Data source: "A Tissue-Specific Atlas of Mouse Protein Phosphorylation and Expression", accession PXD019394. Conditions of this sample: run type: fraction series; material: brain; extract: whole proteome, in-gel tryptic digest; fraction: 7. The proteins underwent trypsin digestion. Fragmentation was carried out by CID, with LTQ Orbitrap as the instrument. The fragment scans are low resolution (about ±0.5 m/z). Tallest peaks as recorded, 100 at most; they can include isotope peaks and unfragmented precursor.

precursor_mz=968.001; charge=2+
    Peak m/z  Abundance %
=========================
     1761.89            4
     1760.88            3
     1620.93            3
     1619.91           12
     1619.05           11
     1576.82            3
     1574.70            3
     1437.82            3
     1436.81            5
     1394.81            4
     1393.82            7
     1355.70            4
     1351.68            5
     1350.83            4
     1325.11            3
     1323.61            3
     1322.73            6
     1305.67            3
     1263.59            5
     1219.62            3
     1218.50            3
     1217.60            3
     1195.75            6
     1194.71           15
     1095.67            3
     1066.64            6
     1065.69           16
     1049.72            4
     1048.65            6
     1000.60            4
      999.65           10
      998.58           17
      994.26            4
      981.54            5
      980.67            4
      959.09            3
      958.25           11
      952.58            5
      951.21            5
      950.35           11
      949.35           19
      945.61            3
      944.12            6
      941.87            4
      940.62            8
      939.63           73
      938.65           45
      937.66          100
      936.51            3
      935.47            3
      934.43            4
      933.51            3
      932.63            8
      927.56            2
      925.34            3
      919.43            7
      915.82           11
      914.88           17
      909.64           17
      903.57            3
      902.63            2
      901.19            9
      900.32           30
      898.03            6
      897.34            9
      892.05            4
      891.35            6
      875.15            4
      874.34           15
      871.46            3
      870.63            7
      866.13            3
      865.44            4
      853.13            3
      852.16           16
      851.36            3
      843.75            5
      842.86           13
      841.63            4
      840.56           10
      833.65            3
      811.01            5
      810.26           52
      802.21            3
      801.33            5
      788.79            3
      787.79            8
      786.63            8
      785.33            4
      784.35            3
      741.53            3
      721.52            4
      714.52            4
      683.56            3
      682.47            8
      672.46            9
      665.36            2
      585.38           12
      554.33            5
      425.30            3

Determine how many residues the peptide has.
18 residues.

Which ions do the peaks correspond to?
  585.38 y_5
  672.46 y_6
  840.56 y_8
  937.66 y_9
  1065.69 y_10
  1194.71 y_11
  1393.82 y_13
  1619.05 y_15
  810.26 y_15++
  874.34 y_16++
  741.53 b_7
  870.63 b_8
  998.58 b_9
  1095.67 b_10
  1350.83 b_13
  1576.82 b_15
  1760.88 b_17
  1048.65 y_10-NH3
  980.67 b_9-H2O
  981.54 b_9-NH3
  841.63 y_8 M+1
  871.46 b_8 M+1
  938.65 y_9 M+1
  999.65 b_9 M+1
  1049.72 y_10-NH3 M+1
  1066.64 y_10 M+1
  1195.75 y_11 M+1
  1394.81 y_13 M+1
  1619.91 y_15 M+1
  1761.89 b_17 M+1

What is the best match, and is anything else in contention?
STKPQAQEQPPASPEALR
Match probability: 0.99
Other candidates: nothing close